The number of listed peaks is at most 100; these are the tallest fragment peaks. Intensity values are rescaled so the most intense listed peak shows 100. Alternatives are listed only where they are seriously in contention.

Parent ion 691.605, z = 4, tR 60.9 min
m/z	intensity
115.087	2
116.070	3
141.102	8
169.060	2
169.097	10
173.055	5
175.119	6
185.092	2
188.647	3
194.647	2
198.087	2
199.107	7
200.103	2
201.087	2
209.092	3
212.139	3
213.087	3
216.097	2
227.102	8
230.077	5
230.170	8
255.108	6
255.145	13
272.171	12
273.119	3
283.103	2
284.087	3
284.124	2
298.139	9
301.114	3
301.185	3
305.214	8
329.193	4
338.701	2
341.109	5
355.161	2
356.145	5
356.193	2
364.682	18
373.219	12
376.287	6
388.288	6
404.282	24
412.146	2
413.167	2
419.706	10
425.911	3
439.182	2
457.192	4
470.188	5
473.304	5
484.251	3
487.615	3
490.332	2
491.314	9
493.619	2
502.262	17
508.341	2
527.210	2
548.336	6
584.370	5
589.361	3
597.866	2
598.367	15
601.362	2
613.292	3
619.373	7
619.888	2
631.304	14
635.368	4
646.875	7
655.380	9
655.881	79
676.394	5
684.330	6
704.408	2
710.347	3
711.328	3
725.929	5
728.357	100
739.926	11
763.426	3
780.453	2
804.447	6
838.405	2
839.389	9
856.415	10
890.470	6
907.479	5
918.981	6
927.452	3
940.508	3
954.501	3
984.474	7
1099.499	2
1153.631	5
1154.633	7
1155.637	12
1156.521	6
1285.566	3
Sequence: [TMTpro]-VSQGSK[TMTpro]DPAEGDGAQPEETPR [99%]
Formula: C103[13C]14H189N29[15N]4O43; Theoretical neutral mass: 2762.3968 Da; Intensity explained: 82%; Backbone bonds with an ion: 20 of 20; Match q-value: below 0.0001; Taxon: Homo sapiens; Neutral mass: 2762.391 Da; Residues whose order the peaks leave open: none
Ions assigned: 728.357 (y(6)) | 655.881 (b(7)^2+) | 404.282 (b(1)) | 364.682 (y(6)^2+) | 502.262 (y(4)) | 598.367 (b(6)^2+) | 631.304 (y(5)) | 255.145 (y(2)-NH3) | 272.171 (y(2)) | 373.219 (y(3)) | 739.926 (b(9)^2+) | 856.415 (y(7)) | 169.097 (internal PA) | 419.706 (y(7)-H2O^2+) | 491.314 (b(2)) | 839.389 (y(7)-NH3) | 298.139 (internal PAE) | 305.214 (intact tag) | 141.102 (internal PA-CO) | 227.102 (internal PE) | 984.474 (y(9)) | 619.373 (b(3)) | 646.875 (b(7)-H2O^2+) | 199.107 (internal TP) | 804.447 (b(10)^2+) | 918.981 (b(13)^2+) | 376.287 (a(1)) | 890.470 (b(12)^2+) | 548.336 (internal K[TMTpro]D) | 1156.521 (y(11)) | 255.108 (internal SQG-H2O) | 175.119 (y(1)) | 676.394 (b(4)) | 470.188 (internal PAEGD) | 173.055 (internal GD) | 473.304 (b(2)-H2O) | 356.145 (internal PEE) | 230.077 (internal GDG) | 457.192 (internal PEET) | 635.368 (internal SK[TMTpro]D) | 613.292 (y(5)-H2O) | 710.347 (y(6)-H2O) | 213.087 (internal DP) | 711.328 (y(6)-NH3) | 589.361 (b(6)-H2O^2+) | 209.092 (internal PE-H2O) | 301.114 (internal GDGA) | 954.501 (b(14)^2+) | 484.251 (y(4)-H2O) | 273.119 (internal SQG) | 1285.566 (y(12)) | 763.426 (b(5)) | 927.452 (y(8)) | 838.405 (y(7)-H2O) | 704.408 (b(8)^2+) | 185.092 (internal DP-CO) | 355.161 (internal QPE) | 284.124 (internal DPA) | 527.210 (internal PAEGDG) | 200.103 (internal AQ) | 356.193 (y(3)-NH3) | 198.087 (internal SQ-H2O) | 601.362 (b(3)-H2O) | 216.097 (internal SQ) | 413.167 (internal DPAE) | 201.087 (internal AE) | 1099.499 (y(10))

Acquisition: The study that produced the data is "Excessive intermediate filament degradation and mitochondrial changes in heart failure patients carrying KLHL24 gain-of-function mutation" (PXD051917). The sample is from Homo sapiens. Digestion protease: trypsin. How were the spectra acquired? On Orbitrap Exploris 480, using HCD.